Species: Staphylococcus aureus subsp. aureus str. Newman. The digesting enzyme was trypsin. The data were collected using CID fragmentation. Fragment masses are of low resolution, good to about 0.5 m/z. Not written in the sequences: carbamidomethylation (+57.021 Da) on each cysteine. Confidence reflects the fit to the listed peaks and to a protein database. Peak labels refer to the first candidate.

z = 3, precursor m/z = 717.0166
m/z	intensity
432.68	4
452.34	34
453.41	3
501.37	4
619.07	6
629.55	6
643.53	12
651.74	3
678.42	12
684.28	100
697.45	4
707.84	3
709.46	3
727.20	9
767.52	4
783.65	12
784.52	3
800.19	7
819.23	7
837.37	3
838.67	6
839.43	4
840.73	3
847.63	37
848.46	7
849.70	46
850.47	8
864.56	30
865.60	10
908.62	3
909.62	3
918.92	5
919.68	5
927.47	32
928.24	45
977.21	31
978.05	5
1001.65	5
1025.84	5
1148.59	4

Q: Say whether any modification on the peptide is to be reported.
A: Yes, the peptide bears a heavy SILAC label on R20.

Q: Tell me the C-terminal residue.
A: Arginine, R.

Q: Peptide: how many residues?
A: 20 residues.

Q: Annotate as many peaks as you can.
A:
452.34	y4
453.41	y4 isotope
501.37	y9 2+
643.53	b12 2+
678.42	y19-H2O 3+ or y19-NH3 3+
684.28	y19 3+
697.45	b7
727.20	y13 2+
767.52	y7
783.65	y14 2+
819.23	y15 2+
847.63	y16 2+
849.70	b16 2+
864.56	y8
865.60	y8 isotope
927.47	y17 2+
977.21	y18 2+
1001.65	y9
1025.84	y19 2+
1148.59	b11

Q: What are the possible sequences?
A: VPVCGAISSYNHPEADIGPR[Label:13C(6)15N(4)] (confident, 99%)

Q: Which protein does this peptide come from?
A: Uncharacterized protein (NWMN_2091, A0A0H3KI57), residues 239 to 258.

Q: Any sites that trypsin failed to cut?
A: The peptide contains none.